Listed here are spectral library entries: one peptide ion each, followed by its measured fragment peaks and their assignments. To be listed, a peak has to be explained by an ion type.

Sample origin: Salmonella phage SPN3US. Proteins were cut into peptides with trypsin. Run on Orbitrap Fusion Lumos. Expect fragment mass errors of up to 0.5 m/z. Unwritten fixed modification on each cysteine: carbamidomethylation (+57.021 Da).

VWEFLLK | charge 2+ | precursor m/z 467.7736
120.12	10	imm. F
129.10	15	y1-H2O
130.10	16	y1-NH3
147.10	24	y1
159.10	27	imm. W
242.22	8	y2-H2O
258.17	54	a2
260.21	36	y2
286.16	26	b2
316.15	19	y5-H2O++
373.29	23	y3
374.18	5	y3 iso1
415.12	6	b3
418.31	5	y6++
503.32	7	y4-NH3
520.35	33	y4
631.36	17	y5-H2O
649.38	100	y5
650.25	8	y5 iso1
835.47	86	y6
836.46	7	y6 iso1
Est. probability: 99%

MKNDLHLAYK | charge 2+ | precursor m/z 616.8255
110.08	10	imm. H
129.13	100	y1-H2O
136.05	6	imm. Y
147.10	18	y1
243.15	5	b2-NH3
260.14	10	b2
310.19	16	y2
374.25	5	b3
381.21	13	y3
487.28	5	y8++
489.22	4	b4
494.21	12	y4
551.33	18	y9++
607.98	11	parent-H2O++
631.32	11	y5
721.38	3	b6-H2O
739.29	6	b6
744.39	11	y6
852.38	4	b7
859.41	10	y7
923.38	6	b8
955.42	4	y8-H2O
956.40	4	y8-NH3
973.43	33	y8
974.42	4	y8 iso1
1086.43	4	b9
1101.50	5	y9
Est. probability: 99%